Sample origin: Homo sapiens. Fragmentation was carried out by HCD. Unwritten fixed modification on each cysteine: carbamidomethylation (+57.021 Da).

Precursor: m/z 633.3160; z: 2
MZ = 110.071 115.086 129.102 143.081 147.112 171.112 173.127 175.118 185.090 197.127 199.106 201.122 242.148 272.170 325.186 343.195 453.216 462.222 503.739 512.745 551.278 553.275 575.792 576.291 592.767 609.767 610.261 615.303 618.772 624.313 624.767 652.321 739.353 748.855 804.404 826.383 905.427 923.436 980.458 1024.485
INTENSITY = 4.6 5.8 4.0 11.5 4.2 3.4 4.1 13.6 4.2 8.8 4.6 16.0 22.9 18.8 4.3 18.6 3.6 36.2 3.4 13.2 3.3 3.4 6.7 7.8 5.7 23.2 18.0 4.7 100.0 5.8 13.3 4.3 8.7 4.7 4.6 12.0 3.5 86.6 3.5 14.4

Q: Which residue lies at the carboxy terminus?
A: R = arginine.

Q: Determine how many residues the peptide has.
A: Number of residues: 13.

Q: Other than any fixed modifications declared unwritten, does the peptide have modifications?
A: No, none.

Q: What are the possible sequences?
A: AAVTPSSTTSSTR
Reliability: near certain
Competing matches: -

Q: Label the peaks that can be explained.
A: 115.086 -> a2; 143.081 -> b2; 171.112 -> internal AV; 173.127 -> internal VT-CO; 175.118 -> y1; 185.090 -> internal PS; 199.106 -> internal TP; 201.122 -> internal VT; 242.148 -> b3; 325.186 -> b4-H2O; 343.195 -> b4; 453.216 -> y9-H2O++; 462.222 -> y9++; 503.739 -> y10-H2O++; 512.745 -> y10++; 551.278 -> y5; 553.275 -> y11-H2O++; 624.313 -> parent-H2O++; 652.321 -> y6; 739.353 -> y7; 826.383 -> y8; 905.427 -> y9-H2O; 923.436 -> y9; 1024.485 -> y10

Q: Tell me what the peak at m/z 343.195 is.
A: The peak at m/z 343.195 is the ion b4, which here means the first 4 residues (AAVT), charge 1+.

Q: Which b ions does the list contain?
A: b2, b3 and b4.